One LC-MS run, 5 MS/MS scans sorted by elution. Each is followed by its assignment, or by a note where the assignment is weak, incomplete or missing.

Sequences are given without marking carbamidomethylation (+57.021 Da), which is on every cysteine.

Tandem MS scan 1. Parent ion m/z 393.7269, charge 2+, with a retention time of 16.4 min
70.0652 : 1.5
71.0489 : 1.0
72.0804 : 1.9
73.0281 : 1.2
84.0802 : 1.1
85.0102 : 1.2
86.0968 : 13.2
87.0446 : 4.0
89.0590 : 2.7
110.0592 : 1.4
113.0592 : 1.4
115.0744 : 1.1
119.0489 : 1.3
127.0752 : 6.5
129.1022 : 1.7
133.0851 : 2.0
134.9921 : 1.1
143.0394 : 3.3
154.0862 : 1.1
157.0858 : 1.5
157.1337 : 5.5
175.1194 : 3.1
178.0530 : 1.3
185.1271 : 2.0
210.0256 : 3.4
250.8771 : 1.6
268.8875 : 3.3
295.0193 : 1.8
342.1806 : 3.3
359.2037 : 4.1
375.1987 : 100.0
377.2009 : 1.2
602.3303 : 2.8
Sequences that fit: no peptide assigned
Observed mass: 785.439 Da

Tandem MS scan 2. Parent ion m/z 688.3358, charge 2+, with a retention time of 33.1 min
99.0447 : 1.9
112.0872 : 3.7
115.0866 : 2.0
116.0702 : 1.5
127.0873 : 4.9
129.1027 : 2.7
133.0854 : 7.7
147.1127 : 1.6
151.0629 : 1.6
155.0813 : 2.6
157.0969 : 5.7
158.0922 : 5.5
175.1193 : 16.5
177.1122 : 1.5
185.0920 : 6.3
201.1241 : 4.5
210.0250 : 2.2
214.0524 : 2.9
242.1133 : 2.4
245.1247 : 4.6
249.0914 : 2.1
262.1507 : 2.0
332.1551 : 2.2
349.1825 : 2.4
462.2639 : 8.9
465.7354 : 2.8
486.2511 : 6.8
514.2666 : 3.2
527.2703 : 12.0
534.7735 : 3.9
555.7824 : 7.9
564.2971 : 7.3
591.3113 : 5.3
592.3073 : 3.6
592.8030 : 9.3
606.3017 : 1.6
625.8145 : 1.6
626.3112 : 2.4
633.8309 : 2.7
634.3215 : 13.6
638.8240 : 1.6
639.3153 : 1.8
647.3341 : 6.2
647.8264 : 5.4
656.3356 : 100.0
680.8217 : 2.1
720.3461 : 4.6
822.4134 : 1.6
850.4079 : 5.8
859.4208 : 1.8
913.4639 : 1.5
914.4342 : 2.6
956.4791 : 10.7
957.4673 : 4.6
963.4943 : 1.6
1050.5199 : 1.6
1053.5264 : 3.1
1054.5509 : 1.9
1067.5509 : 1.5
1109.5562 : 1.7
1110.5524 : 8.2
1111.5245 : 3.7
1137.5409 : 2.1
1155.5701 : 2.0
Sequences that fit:
1. TM(+15.99)GPPREELSSR (confidence 99%)
Elemental formula: C55H94N18O21S | Calculated monoisotopic mass: 1374.6562 Da | Error: +0.6 ppm | Explained intensity: 63% | Backbone bonds with an ion: 7 of 11 | Observed mass: 1374.657 Da
Fragment ions:
99.0447 : 1.9 unassigned
112.0872 : 3.7 R-NH3 immonium
115.0866 : 2.0 unassigned
116.0702 : 1.5 unassigned
127.0873 : 4.9 unassigned
129.1027 : 2.7 unassigned
133.0854 : 7.7 unassigned
147.1127 : 1.6 unassigned
151.0629 : 1.6 unassigned
155.0813 : 2.6 unassigned
157.0969 : 5.7 unassigned
158.0922 : 5.5 y1-NH3
175.1193 : 16.5 y1
177.1122 : 1.5 unassigned
185.0920 : 6.3 b2-CH4SO
201.1241 : 4.5 unassigned
210.0250 : 2.2 unassigned
214.0524 : 2.9 unassigned
242.1133 : 2.4 b3-CH4SO
245.1247 : 4.6 y2-NH3
249.0914 : 2.1 b2
262.1507 : 2.0 y2
332.1551 : 2.2 y3-NH3
349.1825 : 2.4 y3
462.2639 : 8.9 y4
465.7354 : 2.8 unassigned
486.2511 : 6.8 unassigned
514.2666 : 3.2 unassigned
527.2703 : 12.0 y9-NH3++
534.7735 : 3.9 unassigned
555.7824 : 7.9 y10-NH3++
564.2971 : 7.3 y10++
591.3113 : 5.3 y5
592.3073 : 3.6 unassigned
592.8030 : 9.3 unassigned
606.3017 : 1.6 unassigned
625.8145 : 1.6 unassigned
626.3112 : 2.4 unassigned
633.8309 : 2.7 unassigned
634.3215 : 13.6 unassigned
638.8240 : 1.6 unassigned
639.3153 : 1.8 unassigned
647.3341 : 6.2 unassigned
647.8264 : 5.4 unassigned
656.3356 : 100.0 p-CH4SO++
680.8217 : 2.1 unassigned
720.3461 : 4.6 y6
822.4134 : 1.6 unassigned
850.4079 : 5.8 b8-CH4SO
859.4208 : 1.8 y7-NH3
913.4639 : 1.5 unassigned
914.4342 : 2.6 unassigned
956.4791 : 10.7 y8-NH3
957.4673 : 4.6 unassigned
963.4943 : 1.6 b9-CH4SO
1050.5199 : 1.6 b10-CH4SO
1053.5264 : 3.1 y9-NH3
1054.5509 : 1.9 unassigned
1067.5509 : 1.5 unassigned
1109.5562 : 1.7 y10-H2O
1110.5524 : 8.2 y10-NH3
1111.5245 : 3.7 unassigned
1137.5409 : 2.1 unassigned
1155.5701 : 2.0 unassigned

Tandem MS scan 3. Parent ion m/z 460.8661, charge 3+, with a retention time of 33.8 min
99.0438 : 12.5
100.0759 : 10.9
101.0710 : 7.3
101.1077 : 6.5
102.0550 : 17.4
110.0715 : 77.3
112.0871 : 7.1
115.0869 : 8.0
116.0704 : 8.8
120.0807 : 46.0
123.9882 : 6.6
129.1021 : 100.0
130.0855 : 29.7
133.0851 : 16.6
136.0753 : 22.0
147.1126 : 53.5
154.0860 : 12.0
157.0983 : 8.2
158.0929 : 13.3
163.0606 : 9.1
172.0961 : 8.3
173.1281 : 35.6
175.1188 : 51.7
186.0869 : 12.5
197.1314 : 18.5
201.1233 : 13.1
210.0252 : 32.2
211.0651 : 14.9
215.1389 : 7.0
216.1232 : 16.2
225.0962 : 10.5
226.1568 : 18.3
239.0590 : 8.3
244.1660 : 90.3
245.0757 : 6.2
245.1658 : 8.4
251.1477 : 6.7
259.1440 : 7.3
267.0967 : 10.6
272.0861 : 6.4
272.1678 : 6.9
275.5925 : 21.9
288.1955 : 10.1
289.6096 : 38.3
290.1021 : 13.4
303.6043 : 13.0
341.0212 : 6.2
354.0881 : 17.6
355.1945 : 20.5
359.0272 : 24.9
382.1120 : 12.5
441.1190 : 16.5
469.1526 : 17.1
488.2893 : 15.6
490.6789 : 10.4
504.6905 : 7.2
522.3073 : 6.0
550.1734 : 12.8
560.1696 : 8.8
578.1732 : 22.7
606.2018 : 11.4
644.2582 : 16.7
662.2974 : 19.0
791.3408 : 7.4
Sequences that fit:
1. M(+15.99)HD(-18.01)SHLSSDEPK (confidence 80%)
2. M(+15.99)HDS(-18.01)HLSSDEPK (confidence 5%)
The fragments leave the site open.
From protein: Excitatory amino acid transporter 2 (Slc1a2, P43006) | Organism: Mus musculus | Observed mass: 1379.576 Da
Fragment ions, taking the likeliest candidate:
99.0438 : 12.5 unassigned
100.0759 : 10.9 unassigned
101.0710 : 7.3 unassigned
101.1077 : 6.5 K immonium
102.0550 : 17.4 E immonium
110.0715 : 77.3 H immonium
112.0871 : 7.1 unassigned
115.0869 : 8.0 unassigned
116.0704 : 8.8 unassigned
120.0807 : 46.0 unassigned
123.9882 : 6.6 unassigned
129.1021 : 100.0 y1-H2O
130.0855 : 29.7 y1-NH3
133.0851 : 16.6 unassigned
136.0753 : 22.0 unassigned
147.1126 : 53.5 y1
154.0860 : 12.0 unassigned
157.0983 : 8.2 unassigned
158.0929 : 13.3 unassigned
163.0606 : 9.1 unassigned
172.0961 : 8.3 unassigned
173.1281 : 35.6 unassigned
175.1188 : 51.7 unassigned
186.0869 : 12.5 unassigned
197.1314 : 18.5 unassigned
201.1233 : 13.1 unassigned
210.0252 : 32.2 unassigned
211.0651 : 14.9 unassigned
215.1389 : 7.0 unassigned
216.1232 : 16.2 unassigned
225.0962 : 10.5 unassigned
226.1568 : 18.3 unassigned
239.0590 : 8.3 unassigned
244.1660 : 90.3 y2
245.0757 : 6.2 unassigned
245.1658 : 8.4 unassigned
251.1477 : 6.7 unassigned
259.1440 : 7.3 unassigned
267.0967 : 10.6 unassigned
272.0861 : 6.4 unassigned
272.1678 : 6.9 unassigned
275.5925 : 21.9 unassigned
288.1955 : 10.1 unassigned
289.6096 : 38.3 unassigned
290.1021 : 13.4 unassigned
303.6043 : 13.0 b5++
341.0212 : 6.2 unassigned
354.0881 : 17.6 unassigned
355.1945 : 20.5 y3-H2O
359.0272 : 24.9 unassigned
382.1120 : 12.5 b3
441.1190 : 16.5 unassigned
469.1526 : 17.1 b4
488.2893 : 15.6 unassigned
490.6789 : 10.4 unassigned
504.6905 : 7.2 b9++
522.3073 : 6.0 unassigned
550.1734 : 12.8 unassigned
560.1696 : 8.8 unassigned
578.1732 : 22.7 unassigned
606.2018 : 11.4 b5
644.2582 : 16.7 unassigned
662.2974 : 19.0 y6
791.3408 : 7.4 unassigned

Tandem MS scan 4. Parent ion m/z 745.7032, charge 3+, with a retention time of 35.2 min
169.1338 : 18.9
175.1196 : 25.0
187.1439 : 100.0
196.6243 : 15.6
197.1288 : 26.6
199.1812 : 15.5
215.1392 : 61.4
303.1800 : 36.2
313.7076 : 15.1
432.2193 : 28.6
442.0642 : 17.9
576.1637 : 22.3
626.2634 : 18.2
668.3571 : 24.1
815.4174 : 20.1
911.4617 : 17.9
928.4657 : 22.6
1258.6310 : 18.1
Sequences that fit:
1. TLLEQNM(+15.99)ESKDLFHVEQR at M+2 (confidence 90%)
Elemental formula: C95H153N27O33S | Calculated monoisotopic mass: 2232.0845 Da | Explained intensity: 71% | Backbone bonds with an ion: 7 of 17 | Observed mass: 2234.088 Da (M+2 peak)
Fragment ions:
169.1338 : 18.9 unassigned
175.1196 : 25.0 y1
187.1439 : 100.0 a2
196.6243 : 15.6 unassigned
197.1288 : 26.6 b2-H2O
199.1812 : 15.5 unassigned
215.1392 : 61.4 b2
303.1800 : 36.2 y2
313.7076 : 15.1 unassigned
432.2193 : 28.6 y3
442.0642 : 17.9 unassigned
576.1637 : 22.3 unassigned
626.2634 : 18.2 unassigned
668.3571 : 24.1 y5
815.4174 : 20.1 y6
911.4617 : 17.9 y7-NH3
928.4657 : 22.6 unassigned
1258.6310 : 18.1 y10

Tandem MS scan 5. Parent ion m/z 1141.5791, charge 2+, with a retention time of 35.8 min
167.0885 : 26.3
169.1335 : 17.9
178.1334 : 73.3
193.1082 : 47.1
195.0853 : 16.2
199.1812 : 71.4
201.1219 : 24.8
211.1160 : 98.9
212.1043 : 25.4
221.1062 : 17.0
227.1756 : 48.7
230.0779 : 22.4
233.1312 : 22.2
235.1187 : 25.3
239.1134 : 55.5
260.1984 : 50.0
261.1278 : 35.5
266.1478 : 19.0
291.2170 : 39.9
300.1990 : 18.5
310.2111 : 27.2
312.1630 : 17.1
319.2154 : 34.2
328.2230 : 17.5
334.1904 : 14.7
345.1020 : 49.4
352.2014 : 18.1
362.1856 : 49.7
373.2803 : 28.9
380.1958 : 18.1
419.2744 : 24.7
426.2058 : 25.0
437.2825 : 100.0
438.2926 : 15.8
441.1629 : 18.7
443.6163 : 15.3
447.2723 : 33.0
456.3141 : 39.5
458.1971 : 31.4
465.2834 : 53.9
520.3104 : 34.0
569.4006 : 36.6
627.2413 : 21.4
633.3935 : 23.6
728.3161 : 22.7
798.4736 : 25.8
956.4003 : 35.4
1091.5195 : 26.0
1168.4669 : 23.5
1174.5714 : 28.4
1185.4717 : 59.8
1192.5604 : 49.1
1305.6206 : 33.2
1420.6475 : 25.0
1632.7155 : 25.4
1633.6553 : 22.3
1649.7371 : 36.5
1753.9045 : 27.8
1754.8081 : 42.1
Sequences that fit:
1. IITHPN(-17.03)FNGNTLDNDIM(+15.99)LIK (confidence 10%)
2. IITHPNFNGN(-17.03)TLDNDIM(+15.99)LIK (confidence 10%)
3. IITHPNFN(-17.03)GNTLDNDIM(+15.99)LIK (confidence 10%)
The fragments leave the site open.
Observed mass: 2281.144 Da
Fragment ions, taking the likeliest candidate:
167.0885 : 26.3 unassigned
169.1335 : 17.9 unassigned
178.1334 : 73.3 unassigned
193.1082 : 47.1 unassigned
195.0853 : 16.2 unassigned
199.1812 : 71.4 a2
201.1219 : 24.8 unassigned
211.1160 : 98.9 unassigned
212.1043 : 25.4 unassigned
221.1062 : 17.0 unassigned
227.1756 : 48.7 b2
230.0779 : 22.4 unassigned
233.1312 : 22.2 unassigned
235.1187 : 25.3 unassigned
239.1134 : 55.5 unassigned
260.1984 : 50.0 y2
261.1278 : 35.5 unassigned
266.1478 : 19.0 unassigned
291.2170 : 39.9 unassigned
300.1990 : 18.5 unassigned
310.2111 : 27.2 b3-H2O
312.1630 : 17.1 unassigned
319.2154 : 34.2 unassigned
328.2230 : 17.5 b3
334.1904 : 14.7 unassigned
345.1020 : 49.4 int(DND)
352.2014 : 18.1 unassigned
362.1856 : 49.7 unassigned
373.2803 : 28.9 y3
380.1958 : 18.1 unassigned
419.2744 : 24.7 unassigned
426.2058 : 25.0 unassigned
437.2825 : 100.0 a4
438.2926 : 15.8 unassigned
441.1629 : 18.7 unassigned
443.6163 : 15.3 unassigned
447.2723 : 33.0 b4-H2O
456.3141 : 39.5 y4-CH4SO
458.1971 : 31.4 unassigned
465.2834 : 53.9 b4
520.3104 : 34.0 y4
569.4006 : 36.6 y5-CH4SO
627.2413 : 21.4 unassigned
633.3935 : 23.6 y5
728.3161 : 22.7 unassigned
798.4736 : 25.8 y7-CH4SO
956.4003 : 35.4 unassigned
1091.5195 : 26.0 b10
1168.4669 : 23.5 unassigned
1174.5714 : 28.4 b11-H2O
1185.4717 : 59.8 unassigned
1192.5604 : 49.1 b11
1305.6206 : 33.2 unassigned
1420.6475 : 25.0 unassigned
1632.7155 : 25.4 b15-NH3
1633.6553 : 22.3 unassigned
1649.7371 : 36.5 b15
1753.9045 : 27.8 unassigned
1754.8081 : 42.1 unassigned

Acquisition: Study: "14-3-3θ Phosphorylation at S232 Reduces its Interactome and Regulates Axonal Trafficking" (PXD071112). Organism of origin: Mus musculus. The sample: material: cerebral cortex; genotype: Cre control; sex: female; time: 3 months of age; extract: anti-14-3-3θ immunoprecipitation. The protease used was trypsin. Recorded with HCD fragmentation (instrument: LTQ Orbitrap Velos).